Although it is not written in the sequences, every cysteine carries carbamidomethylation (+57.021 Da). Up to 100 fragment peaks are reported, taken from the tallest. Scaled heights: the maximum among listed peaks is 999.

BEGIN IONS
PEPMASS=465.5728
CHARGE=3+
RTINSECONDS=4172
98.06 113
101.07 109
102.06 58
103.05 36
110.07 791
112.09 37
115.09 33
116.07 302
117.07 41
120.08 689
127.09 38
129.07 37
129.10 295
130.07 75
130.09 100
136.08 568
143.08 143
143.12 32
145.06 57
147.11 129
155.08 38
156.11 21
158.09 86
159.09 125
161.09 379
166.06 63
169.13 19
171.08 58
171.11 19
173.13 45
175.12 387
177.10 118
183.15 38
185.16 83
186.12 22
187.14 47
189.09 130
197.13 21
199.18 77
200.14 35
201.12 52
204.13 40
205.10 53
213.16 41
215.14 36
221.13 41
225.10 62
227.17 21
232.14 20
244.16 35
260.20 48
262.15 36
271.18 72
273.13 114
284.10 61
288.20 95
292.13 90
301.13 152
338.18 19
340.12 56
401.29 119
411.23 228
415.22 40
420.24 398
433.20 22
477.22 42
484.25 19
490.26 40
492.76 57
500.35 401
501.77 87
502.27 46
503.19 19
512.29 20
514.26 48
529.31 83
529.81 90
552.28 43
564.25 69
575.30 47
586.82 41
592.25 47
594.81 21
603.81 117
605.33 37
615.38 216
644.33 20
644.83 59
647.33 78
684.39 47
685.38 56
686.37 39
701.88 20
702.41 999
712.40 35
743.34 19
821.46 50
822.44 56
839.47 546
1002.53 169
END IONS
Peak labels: 175.12 y1, 288.20 y2, 401.29 y3, 500.35 y4, 615.38 y5, 702.41 y6, 839.47 y7, 420.24 y7++, 1002.53 y8, 501.77 y8++, 575.30 y9++, 603.81 y10++, 647.33 y11++, 189.09 b2, 158.09 y1-NH3, 271.18 y2-NH3, 821.46 y7-H2O, 822.44 y7-NH3, 411.23 y7-H2O++, 492.76 y8-H2O++, 594.81 y10-H2O++, 171.08 b2-H2O, 161.09 a2, 117.07 SG-CO internal, 145.06 SG internal, 177.10 GF-CO internal, 185.16 VL-CO internal, 199.18 LL-CO internal, 205.10 GF internal, 213.16 VL internal, 225.10 HS internal, 227.17 LL internal, 273.13 YH-CO internal, 292.13 SGF internal, 301.13 YH internal, 340.12 HSD internal, 415.22 SDVL internal, 503.19 YHSD internal, 110.07 imm(H), 112.09 imm(R-NH3), 120.08 imm(F), 136.08 imm(Y)
Peptide: TSGFYHSDVLLR
Confidence: confident
Molecular formula: C63H95N17O19; Monoisotopic mass: 1393.6990 Da; Precursor error: -1.7 ppm; Bond coverage: 11 of 11; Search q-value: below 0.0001

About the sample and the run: The biological material was derived from Mytilus edulis. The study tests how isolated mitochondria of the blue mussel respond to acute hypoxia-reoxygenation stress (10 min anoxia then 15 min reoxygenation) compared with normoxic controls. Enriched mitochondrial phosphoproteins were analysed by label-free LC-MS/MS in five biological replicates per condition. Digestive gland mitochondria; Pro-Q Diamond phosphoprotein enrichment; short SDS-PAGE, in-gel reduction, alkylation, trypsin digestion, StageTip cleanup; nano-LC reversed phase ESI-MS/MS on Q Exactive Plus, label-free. Digestion protease: trypsin.